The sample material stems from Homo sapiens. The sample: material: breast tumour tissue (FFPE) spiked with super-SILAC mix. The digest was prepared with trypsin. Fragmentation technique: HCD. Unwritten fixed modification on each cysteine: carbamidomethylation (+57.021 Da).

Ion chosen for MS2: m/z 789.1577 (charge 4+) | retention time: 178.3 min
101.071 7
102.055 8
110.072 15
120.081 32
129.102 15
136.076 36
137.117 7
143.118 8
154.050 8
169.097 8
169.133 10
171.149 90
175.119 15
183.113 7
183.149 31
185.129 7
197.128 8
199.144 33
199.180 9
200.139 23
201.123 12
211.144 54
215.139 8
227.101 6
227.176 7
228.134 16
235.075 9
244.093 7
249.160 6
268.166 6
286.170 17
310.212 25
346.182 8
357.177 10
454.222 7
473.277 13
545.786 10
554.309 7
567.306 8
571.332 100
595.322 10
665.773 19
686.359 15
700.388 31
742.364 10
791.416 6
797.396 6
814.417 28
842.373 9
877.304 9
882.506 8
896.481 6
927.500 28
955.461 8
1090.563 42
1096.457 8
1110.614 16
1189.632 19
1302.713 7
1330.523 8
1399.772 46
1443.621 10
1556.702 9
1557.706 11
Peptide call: VVSM(+15.99)DENFHPLNELIPLVYIQDPKGNR (prob. 0.90)
PTMs: oxidation on M4
Theoretical neutral mass: 3152.5965 Da
Error: +1.7 ppm
From protein: Alpha-2-macroglobulin (A2M, P01023)
Protein's organism: Homo sapiens
Observed mass: 3152.602 Da
Matched peaks: y_1 = 175.119 | y_3 = 346.182 | y_5 = 571.332 | y_5^2 = 286.170 | y_6 = 686.359 | y_7 = 814.417 | y_8 = 927.500 | y_9 = 1090.563 | y_9^2 = 545.786 | y_10 = 1189.632 | y_10^2 = 595.322 | y_11 = 1302.713 | y_12 = 1399.772 | y_12^2 = 700.388 | b_2 = 199.144 | y_5-17 = 554.309 | y_7-17 = 797.396 | b_3-18 = 268.166 | a_2 = 171.149 | int PL-28 = 183.149 | int LI-28 = 199.180 | int LN-28 = 200.139 | int PL = 211.144 | int LI = 227.176 | int LN = 228.134 | int SM(+15.99) = 235.075 | int EN = 244.093 | int PLV = 310.212 | int LNE = 357.177 | int PLVY = 473.277 | imm(Q) = 101.071 | imm(E) = 102.055 | imm(H) = 110.072 | imm(F) = 120.081 | imm(Y) = 136.076